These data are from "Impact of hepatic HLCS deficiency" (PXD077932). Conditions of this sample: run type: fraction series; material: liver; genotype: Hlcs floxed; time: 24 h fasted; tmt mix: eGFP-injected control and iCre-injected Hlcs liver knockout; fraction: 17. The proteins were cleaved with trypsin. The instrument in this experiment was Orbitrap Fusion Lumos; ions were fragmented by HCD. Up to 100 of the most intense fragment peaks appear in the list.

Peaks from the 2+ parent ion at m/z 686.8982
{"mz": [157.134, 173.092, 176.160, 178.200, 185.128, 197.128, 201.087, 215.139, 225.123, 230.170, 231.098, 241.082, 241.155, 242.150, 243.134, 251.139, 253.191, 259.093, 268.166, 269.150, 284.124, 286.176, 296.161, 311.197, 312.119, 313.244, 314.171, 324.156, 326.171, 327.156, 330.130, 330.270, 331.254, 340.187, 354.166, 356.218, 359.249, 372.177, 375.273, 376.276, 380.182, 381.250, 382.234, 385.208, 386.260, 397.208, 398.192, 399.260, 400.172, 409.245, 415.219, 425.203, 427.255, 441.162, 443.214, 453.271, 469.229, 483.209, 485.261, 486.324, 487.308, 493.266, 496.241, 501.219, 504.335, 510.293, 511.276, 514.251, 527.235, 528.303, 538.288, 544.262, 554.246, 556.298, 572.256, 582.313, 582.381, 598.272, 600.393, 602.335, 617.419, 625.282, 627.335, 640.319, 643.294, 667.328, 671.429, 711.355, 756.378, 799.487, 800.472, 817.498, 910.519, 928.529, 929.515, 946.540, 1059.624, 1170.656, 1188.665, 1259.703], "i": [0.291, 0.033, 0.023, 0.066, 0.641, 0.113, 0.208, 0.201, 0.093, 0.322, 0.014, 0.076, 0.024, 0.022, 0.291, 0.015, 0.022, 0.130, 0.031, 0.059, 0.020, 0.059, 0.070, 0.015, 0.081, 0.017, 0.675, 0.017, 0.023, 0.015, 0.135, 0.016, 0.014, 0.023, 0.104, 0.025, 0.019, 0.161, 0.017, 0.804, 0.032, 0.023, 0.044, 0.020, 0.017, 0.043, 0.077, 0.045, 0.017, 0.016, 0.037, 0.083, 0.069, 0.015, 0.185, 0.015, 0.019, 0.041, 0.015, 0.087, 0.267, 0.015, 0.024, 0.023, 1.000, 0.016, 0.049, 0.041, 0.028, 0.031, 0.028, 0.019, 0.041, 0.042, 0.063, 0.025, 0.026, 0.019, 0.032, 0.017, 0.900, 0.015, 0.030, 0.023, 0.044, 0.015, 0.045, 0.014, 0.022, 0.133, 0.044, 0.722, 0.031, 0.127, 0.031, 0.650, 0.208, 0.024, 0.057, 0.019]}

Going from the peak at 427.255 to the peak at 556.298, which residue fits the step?
For a gap of 129.043, the match is glutamate (E), with residue mass 129.043.

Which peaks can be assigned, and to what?
  157.13 a2
  173.09 int(AE-CO)
  185.13 b2
  201.09 int(AE)
  215.14 int(EL-CO)
  225.12 int(EL-H2O)
  230.17 cleaved tag
  231.10 int(EE-CO)
  241.08 int(EE-H2O)
  242.15 int(LQ)
  243.13 int(EL)
  259.09 int(EE)
  286.18 a3
  296.16 b3-H2O
  312.12 int(EEA-H2O)
  314.17 b3
  330.13 int(EEA)
  354.17 int(ELE-H2O)
  359.25 y1-NH3
  372.18 int(ELE)
  376.28 y1
  399.26 a4
  427.26 b4
  443.21 int(AELE)
  486.32 y2-H2O
  487.31 y2-NH3
  501.22 int(ELEE)
  504.34 y2
  528.30 a5
  538.29 b5-H2O
  556.30 b5
  600.39 y3-NH3
  617.42 y3
  667.33 b6-H2O
  671.43 y4-NH3
  756.38 b7
  799.49 y5-H2O
  800.47 y5-NH3
  817.50 y5
  928.53 y6-H2O
  929.52 y6-NH3
  946.54 y6
  1059.62 y7
  1170.66 y8-H2O
  1188.67 y8
  1259.70 y9

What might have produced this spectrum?
LAELEEALQK(+229.16)
Probability correct: 0.99
Other contenders: none

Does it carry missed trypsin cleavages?
No, none.